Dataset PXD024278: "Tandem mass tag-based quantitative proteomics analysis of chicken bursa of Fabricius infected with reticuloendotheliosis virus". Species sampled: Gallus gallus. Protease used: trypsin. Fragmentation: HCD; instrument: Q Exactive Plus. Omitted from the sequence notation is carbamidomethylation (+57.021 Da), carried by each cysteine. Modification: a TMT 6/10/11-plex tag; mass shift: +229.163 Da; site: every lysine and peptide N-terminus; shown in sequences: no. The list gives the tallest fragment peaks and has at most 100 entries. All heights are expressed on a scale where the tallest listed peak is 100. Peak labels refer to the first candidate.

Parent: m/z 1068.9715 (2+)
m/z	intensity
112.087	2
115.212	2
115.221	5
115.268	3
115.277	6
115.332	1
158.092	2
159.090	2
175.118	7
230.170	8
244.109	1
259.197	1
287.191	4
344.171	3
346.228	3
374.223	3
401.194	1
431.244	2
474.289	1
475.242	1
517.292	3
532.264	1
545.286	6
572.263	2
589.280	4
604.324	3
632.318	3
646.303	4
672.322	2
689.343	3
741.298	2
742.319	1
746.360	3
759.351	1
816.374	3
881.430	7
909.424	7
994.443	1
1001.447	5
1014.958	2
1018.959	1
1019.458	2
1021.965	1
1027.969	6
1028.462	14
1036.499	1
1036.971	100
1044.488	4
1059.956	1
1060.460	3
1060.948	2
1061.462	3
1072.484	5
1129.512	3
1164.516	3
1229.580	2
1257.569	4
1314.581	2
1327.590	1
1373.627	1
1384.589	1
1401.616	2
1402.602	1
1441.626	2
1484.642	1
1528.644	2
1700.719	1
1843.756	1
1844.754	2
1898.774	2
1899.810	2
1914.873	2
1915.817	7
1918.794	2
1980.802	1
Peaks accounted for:
175.118  y1
475.242  y4
532.264  y5
589.280  y6
287.191  b1
374.223  b2
431.244  b3
545.286  b4
632.318  b5
689.343  b6
746.360  b7
909.424  b8
1072.484  b9
1129.512  b10
1257.569  b11
1314.581  b12
1401.616  b13
158.092  y1-NH3
344.171  y2-NH3
401.194  y3-NH3
572.263  y6-NH3
759.351  y8-CH4SO
816.374  y9-CH4SO
1001.447  y11-CH4SO
1164.516  y12-CH4SO
1441.626  y15-CH4SO
1528.644  y16-CH4SO
672.322  b6-NH3
1384.589  b13-NH3
259.197  a1
346.228  a2
517.292  a4
604.324  a5
881.430  a8
1044.488  a9
1229.580  a11
1373.627  a13
1036.971  precursor-CH4SO^2
1059.956  precursor-H2O^2
1060.460  precursor-NH3^2
112.087  R-NH3 immonium
159.090  W immonium
230.170  intact tag
Candidate sequences:
  GSGNSGGYYGQGSM[+15.9949]GGGGWR (confidence 99%)
Modifications: oxidation on M14; Theoretical neutral mass: 2135.9282 Da; Precursor mass error: +0.1 ppm; Intensity explained: 73%; Backbone bonds with an ion: 17 of 19; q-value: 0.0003; Observed mass: 2135.928 Da; Order not shown by the fragments: G17-W19